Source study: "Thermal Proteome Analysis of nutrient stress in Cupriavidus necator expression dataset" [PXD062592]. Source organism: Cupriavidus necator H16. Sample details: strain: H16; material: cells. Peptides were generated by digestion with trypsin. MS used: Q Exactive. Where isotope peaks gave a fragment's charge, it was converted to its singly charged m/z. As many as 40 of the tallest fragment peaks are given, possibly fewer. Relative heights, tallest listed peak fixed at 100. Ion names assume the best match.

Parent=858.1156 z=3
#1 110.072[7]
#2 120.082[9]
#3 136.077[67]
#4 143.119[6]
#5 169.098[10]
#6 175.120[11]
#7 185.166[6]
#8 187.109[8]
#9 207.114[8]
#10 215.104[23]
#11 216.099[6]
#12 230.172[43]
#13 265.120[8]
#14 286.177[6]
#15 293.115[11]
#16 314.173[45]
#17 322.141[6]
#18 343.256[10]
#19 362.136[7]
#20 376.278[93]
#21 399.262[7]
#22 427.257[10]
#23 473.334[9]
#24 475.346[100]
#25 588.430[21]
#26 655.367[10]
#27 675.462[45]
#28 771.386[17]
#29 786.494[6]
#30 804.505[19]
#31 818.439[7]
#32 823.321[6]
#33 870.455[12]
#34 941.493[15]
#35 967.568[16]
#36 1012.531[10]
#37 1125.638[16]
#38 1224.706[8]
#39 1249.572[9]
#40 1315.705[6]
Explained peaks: 376.278 is y1+ +K(+229.16), 475.346 is y2+ +V, 588.430 is y3+ +L, 675.462 is y4+ +S, 804.505 is y5+ +E, 967.568 is y6+ +Y, 1125.638 is y8+ +SA, 1224.706 is y9+ +V, 941.493 is y15++, 215.104 is b2+ +VD, 314.173 is b3+ +V, 427.257 is b4+ +I, 1249.572 is b11+, 786.494 is y5-H2O+, 187.109 is a2+, 286.177 is a3+, 399.262 is a4+, 216.099 is internal TN, 265.120 is internal YT, 293.115 is internal YE, 322.141 is internal SAY, 136.077 is imm(Y), 230.172 is whole tag
Proposed peptide: VDVIYTNTDNNVVSAYESLVK(+229.16) - high
Calculated mass: 2571.3271 Da
Mass error: -0.8 ppm
Intensity explained: 79%